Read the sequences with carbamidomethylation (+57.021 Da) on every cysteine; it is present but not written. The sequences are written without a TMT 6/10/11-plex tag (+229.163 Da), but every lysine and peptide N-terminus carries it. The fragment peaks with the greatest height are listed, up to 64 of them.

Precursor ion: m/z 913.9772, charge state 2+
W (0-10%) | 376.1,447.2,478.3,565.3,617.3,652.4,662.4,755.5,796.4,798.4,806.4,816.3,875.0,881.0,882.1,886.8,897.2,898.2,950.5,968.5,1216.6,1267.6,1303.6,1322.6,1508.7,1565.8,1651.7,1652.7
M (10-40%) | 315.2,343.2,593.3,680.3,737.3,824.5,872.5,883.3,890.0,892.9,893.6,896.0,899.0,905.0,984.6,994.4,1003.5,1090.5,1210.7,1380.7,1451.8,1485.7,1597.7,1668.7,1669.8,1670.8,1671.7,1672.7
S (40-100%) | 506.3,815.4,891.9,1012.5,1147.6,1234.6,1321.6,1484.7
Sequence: LYSSGSSTPTGLAGGSR
Estimated probability: 99%
Other contenders: none in contention
Modified residues: only the fixed ones
Chemical formula: C74[13C]4H128N21[15N]O28
Calculated monoisotopic mass: 1825.9373 Da
Error: +1.4 ppm
Backbone bonds with an ion: 14 of 16
Protein: Signal-induced proliferation-associated 1-like protein 3 (SIPA1L3, O60292)
Position in protein: 1380-1396
Protein's organism: Homo sapiens
Precursor neutral mass: 1825.940 Da
Matched peaks: 376.1 -> y4 | 447.2 -> y5 +A | 617.3 -> y7 +GL | 815.4 -> y9 +PT | 1003.5 -> y11 +ST | 1090.5 -> y12 +S | 1147.6 -> y13 +G | 1234.6 -> y14 +S | 1321.6 -> y15 +S | 1484.7 -> y16 +Y | 343.2 -> b1 +L | 506.3 -> b2 +Y | 593.3 -> b3 +S | 680.3 -> b4 +S | 737.3 -> b5 +G | 824.5 -> b6 +S | 1012.5 -> b8 +ST | 1210.7 -> b10 +PT | 1267.6 -> b11 +G | 1380.7 -> b12 +L | 1451.8 -> b13 +A | 1508.7 -> b14 +G | 1565.8 -> b15 +G | 1652.7 -> b16 +S | 798.4 -> y9-NH3 | 1216.6 -> y14-H2O | 1303.6 -> y15-H2O | 662.4 -> b4-H2O | 806.4 -> b6-H2O | 994.4 -> b8-H2O | 315.2 -> a1 | 478.3 -> a2 | 565.3 -> a3 | 652.4 -> a4 | 796.4 -> a6 | 905.0 -> p-H2O++ | 816.3 -> y9 M+1 | 1322.6 -> y15 M+1 | 1485.7 -> y16 M+1

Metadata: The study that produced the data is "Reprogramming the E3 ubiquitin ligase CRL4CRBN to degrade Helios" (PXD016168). Sample organism: Homo sapiens. Conditions of this sample: run type: fraction series; strain: Jurkat; material: cells; health: T-cell acute lymphoblastic leukemia cell line; time: 4 hours; tmt channels: vehicle (DMSO) x3, ALV1 1 µM, ALV2 1 µM; fraction: 4. Protease: trypsin. Acquired on Orbitrap Fusion Lumos with CID. Fragment m/z values are accurate only to about 0.5.